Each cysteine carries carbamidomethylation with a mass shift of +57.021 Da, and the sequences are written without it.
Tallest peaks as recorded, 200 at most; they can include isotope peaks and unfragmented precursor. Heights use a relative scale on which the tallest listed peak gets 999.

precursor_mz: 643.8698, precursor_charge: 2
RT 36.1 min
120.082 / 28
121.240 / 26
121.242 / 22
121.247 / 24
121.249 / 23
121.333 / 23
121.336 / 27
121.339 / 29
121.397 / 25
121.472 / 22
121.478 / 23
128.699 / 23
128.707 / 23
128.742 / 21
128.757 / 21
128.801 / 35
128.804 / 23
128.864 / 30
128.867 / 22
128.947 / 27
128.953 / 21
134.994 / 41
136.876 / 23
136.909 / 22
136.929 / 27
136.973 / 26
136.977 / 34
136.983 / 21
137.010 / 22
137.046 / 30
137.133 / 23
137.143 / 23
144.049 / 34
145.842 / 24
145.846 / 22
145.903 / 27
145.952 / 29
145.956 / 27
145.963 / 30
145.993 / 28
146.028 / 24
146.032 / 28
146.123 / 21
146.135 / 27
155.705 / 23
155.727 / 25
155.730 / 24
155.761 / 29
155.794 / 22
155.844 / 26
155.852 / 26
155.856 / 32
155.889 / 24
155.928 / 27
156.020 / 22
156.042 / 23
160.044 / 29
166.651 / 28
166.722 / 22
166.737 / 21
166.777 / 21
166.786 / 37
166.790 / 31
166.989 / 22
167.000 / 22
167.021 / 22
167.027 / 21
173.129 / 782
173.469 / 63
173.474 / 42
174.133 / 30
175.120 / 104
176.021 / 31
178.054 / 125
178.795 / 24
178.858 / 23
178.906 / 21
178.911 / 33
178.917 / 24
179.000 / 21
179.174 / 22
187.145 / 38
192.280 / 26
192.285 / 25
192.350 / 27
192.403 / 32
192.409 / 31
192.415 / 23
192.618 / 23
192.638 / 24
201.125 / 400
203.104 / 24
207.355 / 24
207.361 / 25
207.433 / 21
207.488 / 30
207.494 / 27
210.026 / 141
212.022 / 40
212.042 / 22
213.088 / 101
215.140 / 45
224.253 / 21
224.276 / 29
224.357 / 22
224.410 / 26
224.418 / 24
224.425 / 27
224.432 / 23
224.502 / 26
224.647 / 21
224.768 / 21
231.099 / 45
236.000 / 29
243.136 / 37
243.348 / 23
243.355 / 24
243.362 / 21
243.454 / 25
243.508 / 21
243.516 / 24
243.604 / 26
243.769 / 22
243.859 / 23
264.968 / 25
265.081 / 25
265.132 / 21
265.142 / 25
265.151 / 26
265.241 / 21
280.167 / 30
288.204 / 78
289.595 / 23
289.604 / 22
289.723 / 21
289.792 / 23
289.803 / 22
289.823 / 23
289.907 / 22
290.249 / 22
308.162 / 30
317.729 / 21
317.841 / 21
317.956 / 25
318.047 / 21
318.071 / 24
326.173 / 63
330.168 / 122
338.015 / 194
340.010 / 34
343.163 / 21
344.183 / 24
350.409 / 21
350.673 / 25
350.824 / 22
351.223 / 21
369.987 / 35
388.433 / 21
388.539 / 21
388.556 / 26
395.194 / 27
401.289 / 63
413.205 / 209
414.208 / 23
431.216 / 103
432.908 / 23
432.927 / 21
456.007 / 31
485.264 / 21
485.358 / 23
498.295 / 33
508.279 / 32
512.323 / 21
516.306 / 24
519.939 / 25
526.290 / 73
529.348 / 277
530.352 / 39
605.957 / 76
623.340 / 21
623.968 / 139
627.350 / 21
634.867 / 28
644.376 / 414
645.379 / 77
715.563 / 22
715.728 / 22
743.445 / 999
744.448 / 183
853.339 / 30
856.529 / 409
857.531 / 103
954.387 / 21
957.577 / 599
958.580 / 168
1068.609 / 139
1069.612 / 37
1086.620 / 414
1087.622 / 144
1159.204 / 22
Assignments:
| m/z | ion |
|---|---|
| 175.120 | y1 |
| 288.204 | y2 |
| 401.289 | y3 |
| 529.348 | y4 |
| 743.445 | y6 |
| 856.529 | y7 |
| 957.577 | y8 |
| 1086.620 | y9 |
| 201.125 | b2 |
| 330.168 | b3 |
| 431.216 | b4 |
| 512.323 | y4-NH3 |
| 627.350 | y5-NH3 |
| 1068.609 | y9-H2O |
| 413.205 | b4-H2O |
| 526.290 | b5-H2O |
| 173.129 | a2 |
| 634.867 | prec-H2O++ |
| 187.145 | TI-CO internal |
| 203.104 | ET-CO internal |
| 213.088 | ET-H2O internal |
| 215.140 | TI internal |
| 231.099 | ET internal |
| 243.136 | LE internal |
| 326.173 | LET-H2O internal |
| 343.163 | VDQ internal |
| 344.183 | LET internal |
| 174.133 | a2 iso1 |
| 414.208 | b4-H2O iso1 |
| 530.352 | y4 iso1 |
| 744.448 | y6 iso1 |
| 857.531 | y7 iso1 |
| 958.580 | y8 iso1 |
| 1069.612 | y9-H2O iso1 |
| 1087.622 | y9 iso1 |
Assignment: SLETIVDQLLR (confidence 99%)
Modified residues: none
Elemental formula: C56H99N15O19
Bonds covered: 8 of 10
Taxon: Kuenenia stuttgartiensis
Precursor neutral mass: 1285.725 Da

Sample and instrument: Biological source: Candidatus Kuenenia stuttgartensis. Experimental condition: run type: fraction series; strain: CSTR1; material: cell extract; extract: size exclusion fraction F3 (0.5 mL); fraction: F3. Proteolysis was carried out with trypsin. Instrument and fragmentation method: Orbitrap Fusion, HCD.